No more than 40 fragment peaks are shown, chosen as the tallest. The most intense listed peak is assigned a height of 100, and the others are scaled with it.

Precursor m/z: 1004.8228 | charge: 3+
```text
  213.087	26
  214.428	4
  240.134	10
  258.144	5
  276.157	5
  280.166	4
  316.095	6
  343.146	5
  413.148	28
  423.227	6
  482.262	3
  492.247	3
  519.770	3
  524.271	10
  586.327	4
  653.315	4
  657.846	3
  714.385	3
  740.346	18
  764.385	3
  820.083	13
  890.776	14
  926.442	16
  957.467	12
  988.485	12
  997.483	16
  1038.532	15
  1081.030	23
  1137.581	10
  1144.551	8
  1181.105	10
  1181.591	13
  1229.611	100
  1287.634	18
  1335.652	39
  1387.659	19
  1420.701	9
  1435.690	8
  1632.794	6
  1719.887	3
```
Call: AAPCPDPSLSVWRPDIYFASVSETFEK (confident)
PTMs: none; Precursor mass error: +3.0 ppm; Cleavages seen: 17 of 26; Protein's organism: Mus musculus; Residues whose order the peaks leave open: P5-D6, S10-R13, P14-D15, I16-Y17, S20-V21, E26-K27
Peak labels:
m/z 213.09: int PD
m/z 240.13: b3
m/z 258.14: y2-H2O
m/z 276.16: y2
m/z 316.10: int CPD
m/z 343.15: b4
m/z 413.15: int PCPD
m/z 423.23: y3
m/z 524.27: y4
m/z 653.32: y5
m/z 740.35: y6
m/z 926.44: y8
m/z 957.47: y25 3+
m/z 997.48: y9
m/z 1081.03: y18 2+
m/z 1137.58: y19 2+
m/z 1144.55: y10
m/z 1181.11: y20 2+
m/z 1229.61: y21 2+
m/z 1335.65: y23 2+
m/z 1420.70: y12
m/z 1435.69: y25 2+
m/z 1632.79: y14

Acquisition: Sample origin: Mus musculus. The sample: material: nuclear extract; extract: GFP-trap immunoprecipitate. Protein digestion was performed with trypsin. Instrument: Q Exactive HF-X; fragmentation: HCD.